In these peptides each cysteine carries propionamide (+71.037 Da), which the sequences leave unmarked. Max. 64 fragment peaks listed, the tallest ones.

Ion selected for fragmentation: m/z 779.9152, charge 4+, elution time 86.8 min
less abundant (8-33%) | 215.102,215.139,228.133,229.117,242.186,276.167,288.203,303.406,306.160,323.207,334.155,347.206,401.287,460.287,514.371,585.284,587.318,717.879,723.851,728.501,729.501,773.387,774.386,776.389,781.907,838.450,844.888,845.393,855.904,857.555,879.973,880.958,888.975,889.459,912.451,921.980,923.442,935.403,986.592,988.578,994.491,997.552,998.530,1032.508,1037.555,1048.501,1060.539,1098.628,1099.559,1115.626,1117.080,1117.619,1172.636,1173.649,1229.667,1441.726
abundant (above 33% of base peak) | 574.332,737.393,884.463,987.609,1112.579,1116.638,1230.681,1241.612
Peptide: LKAPPKPCAGNQGTQITVEDLFYNIATR - 99%
PTMs: only the fixed ones; Molecular formula: C138H222N38O42S; Calculated monoisotopic mass: 3115.6125 Da; Mass error: +6.2 ppm; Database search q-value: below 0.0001; From protein: DNA mismatch repair protein Mlh1 (MLH1, P40692); Protein's organism: Homo sapiens; Measured neutral mass: 3115.632 Da; Order taken from the database: L1-K2, A3-T14, T27-R28
Peak assignments:
737.39: y6+
884.46: y7+
574.33: y5+
1241.61: y10+
1112.58: y9+
1060.54: b20++
781.91: b15++
997.55: y8+
347.21: y3+
242.19: b2+
879.97: b17-H2O++
838.45: b16++
1441.73: y12+
228.13: internal-NI
276.17: y2+
717.88: b14++
888.98: b17++
460.29: y4+
229.12: internal-VE
323.21: internal-PPK
773.39: b15-NH3++
1117.08: b21++
215.14: internal-IT

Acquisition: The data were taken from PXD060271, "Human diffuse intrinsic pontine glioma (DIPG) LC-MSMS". Organism: Homo sapiens. Whole cell lysates pulled down with anti-Flag affinity gel; eluates run on SDS-PAGE, Coomassie-stained, all bands excised and in-gel digested; LC-MS/MS on Q Exactive HF; proteins searched against human UniProt at 1% FDR. The digesting enzyme was trypsin. Instrument and fragmentation method: Q Exactive HF, HCD.